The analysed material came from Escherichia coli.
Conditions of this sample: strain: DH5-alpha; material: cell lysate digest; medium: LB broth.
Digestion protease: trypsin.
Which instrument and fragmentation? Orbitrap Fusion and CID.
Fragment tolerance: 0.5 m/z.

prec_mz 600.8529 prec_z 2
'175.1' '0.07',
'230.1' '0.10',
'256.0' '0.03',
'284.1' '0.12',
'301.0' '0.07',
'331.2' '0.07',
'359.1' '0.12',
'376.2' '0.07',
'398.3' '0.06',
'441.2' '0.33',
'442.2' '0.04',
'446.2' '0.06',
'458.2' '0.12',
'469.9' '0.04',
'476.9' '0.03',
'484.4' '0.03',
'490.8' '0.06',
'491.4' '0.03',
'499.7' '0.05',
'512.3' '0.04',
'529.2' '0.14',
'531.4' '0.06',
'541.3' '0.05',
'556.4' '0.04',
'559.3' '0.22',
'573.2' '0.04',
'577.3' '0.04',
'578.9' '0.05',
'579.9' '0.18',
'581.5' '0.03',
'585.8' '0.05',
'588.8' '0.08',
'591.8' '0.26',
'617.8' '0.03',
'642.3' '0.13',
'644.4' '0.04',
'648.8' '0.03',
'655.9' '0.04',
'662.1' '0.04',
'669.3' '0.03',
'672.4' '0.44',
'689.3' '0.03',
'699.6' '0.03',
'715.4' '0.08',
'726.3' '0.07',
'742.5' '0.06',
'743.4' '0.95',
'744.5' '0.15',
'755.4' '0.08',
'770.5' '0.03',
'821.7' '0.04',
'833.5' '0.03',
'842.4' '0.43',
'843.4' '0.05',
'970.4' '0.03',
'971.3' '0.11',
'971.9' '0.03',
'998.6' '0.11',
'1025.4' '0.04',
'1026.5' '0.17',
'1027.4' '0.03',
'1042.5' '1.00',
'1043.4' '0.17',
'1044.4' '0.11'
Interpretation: (tmt)-ESLLAPWR 99%
Theoretical neutral mass: 1199.6865 Da
Protein: Xaa-Pro dipeptidase (pepQ, Q8X8I1)
Protein positions: 391-398
Taxon: Escherichia coli
Termini: one end was not made by the enzyme
Order not shown by the fragments: P6-W7
Marked peaks: 743.4 b5, 672.4 b4, 842.4 y7, 441.2 y3-NH3, 591.8 precursor-H2O++, 559.3 b3, 1026.5 b7, 744.5 b5 isotope, 529.2 y4, 642.3 y5, 458.2 y3, 359.1 b1, 998.6 a7, 715.4 a5, 755.4 y6, 175.1 y1, 331.2 a1, 446.2 b2, 531.4 a3, 541.3 b3-H2O, 843.4 y7 isotope, 442.2 y3-NH3 isotope, 512.3 y4-NH3, 644.4 a4, 1027.4 b7 isotope